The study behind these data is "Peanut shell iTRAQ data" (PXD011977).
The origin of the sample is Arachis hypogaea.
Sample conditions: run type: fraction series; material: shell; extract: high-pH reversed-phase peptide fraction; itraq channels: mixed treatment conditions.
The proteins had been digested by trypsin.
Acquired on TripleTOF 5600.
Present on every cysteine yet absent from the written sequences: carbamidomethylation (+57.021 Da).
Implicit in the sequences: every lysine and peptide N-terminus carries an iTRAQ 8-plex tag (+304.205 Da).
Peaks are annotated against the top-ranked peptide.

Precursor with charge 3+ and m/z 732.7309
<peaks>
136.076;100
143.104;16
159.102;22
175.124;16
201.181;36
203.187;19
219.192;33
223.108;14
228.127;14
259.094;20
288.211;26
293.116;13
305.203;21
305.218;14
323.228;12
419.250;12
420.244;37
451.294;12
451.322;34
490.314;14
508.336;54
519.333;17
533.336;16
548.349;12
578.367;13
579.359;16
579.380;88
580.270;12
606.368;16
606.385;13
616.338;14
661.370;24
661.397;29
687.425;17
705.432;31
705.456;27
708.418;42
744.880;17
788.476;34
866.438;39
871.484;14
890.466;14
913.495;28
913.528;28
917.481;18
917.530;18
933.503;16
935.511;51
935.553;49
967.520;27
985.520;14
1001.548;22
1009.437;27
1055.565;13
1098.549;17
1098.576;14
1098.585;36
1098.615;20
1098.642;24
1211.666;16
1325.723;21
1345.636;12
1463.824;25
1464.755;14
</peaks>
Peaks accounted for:
imm. Y	136.076
y3	579.380
y2	508.336
b6	935.553
y4	708.418
b7	1098.585
y1	451.322
b5-H2O	788.476
y6-H2O	967.520
b4	705.456
b9	1325.723
y7	1098.615
b6-H2O	917.530
b4-H2O	687.425
b8	1211.666
y5	871.484
y6	985.520
b3	606.385
int EY	293.116
Putative peptide: TISVTEYLNYEAGK [99%]
Modified residues: only the fixed ones; Molecular formula: C85[13C]14H158N22[15N]2O31; Calculated mass: 2195.1935 Da; Mass error: -10.3 ppm; Explained intensity: 41%; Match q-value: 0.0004; Measured neutral mass: 2195.171 Da; Order not shown by the fragments: T1-S3, T5-E6